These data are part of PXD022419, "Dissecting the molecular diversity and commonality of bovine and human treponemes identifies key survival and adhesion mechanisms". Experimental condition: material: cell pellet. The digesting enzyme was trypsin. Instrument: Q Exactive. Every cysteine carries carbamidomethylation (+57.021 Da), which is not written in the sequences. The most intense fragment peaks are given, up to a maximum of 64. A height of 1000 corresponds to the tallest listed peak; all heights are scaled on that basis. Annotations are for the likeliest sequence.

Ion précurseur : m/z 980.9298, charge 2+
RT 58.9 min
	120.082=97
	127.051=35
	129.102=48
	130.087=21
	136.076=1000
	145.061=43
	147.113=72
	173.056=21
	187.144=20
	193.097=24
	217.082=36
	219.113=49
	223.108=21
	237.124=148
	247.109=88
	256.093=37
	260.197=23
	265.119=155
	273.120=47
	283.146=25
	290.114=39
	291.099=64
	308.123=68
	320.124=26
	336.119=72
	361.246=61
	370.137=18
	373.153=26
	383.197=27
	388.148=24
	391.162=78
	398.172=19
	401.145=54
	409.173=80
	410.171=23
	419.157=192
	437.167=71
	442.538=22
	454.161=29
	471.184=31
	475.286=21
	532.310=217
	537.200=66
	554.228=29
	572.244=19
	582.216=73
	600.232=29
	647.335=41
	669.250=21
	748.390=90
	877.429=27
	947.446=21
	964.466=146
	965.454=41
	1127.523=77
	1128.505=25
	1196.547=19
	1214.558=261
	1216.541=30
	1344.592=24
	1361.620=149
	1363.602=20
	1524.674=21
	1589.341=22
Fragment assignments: 147.113 = y1+ +K | 260.197 = y2+ +I | 361.246 = y3+ +T | 475.286 = y4+ +N | 532.310 = y5+ +G | 647.335 = y6+ +D | 748.390 = y7+ +T | 877.429 = y8+ +E | 964.466 = y9+ +S | 1127.523 = y10+ +Y | 1214.558 = y11+ +S | 1361.620 = y12+ +F | 1524.674 = y13+ +Y | 173.056 = b2+ +N[Deamidated]G | 336.119 = b3+ +Y | 437.167 = b4+ +T | 600.232 = b5+ +Y | 129.102 = y1-H2O+ | 130.087 = y1-NH3+ | 1196.547 = y11-H2O+ | 1344.592 = y12-NH3+ | 419.157 = b4-H2O+ | 582.216 = b5-H2O+ | 145.061 = a2+ | 308.123 = a3+ | 409.173 = a4+ | 217.082 = internal-SE | 237.124 = internal-YT-CO | 247.109 = internal-YT-H2O | 265.119 = internal-YT | 273.120 = internal-GNT | 388.148 = internal-TDGN | 398.172 = internal-YFS | 120.082 = Imm-F | 136.076 = Imm-Y
Rank 1: N[Deamidated]GYTYFSYSETDGNTIK - secure, 98%
Mods: deamidation on N1; Precursor error: +3.9 ppm; Bond coverage: 15 of 16; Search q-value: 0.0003; Measured neutral mass: 1959.845 Da; Order taken from the database: N1-G2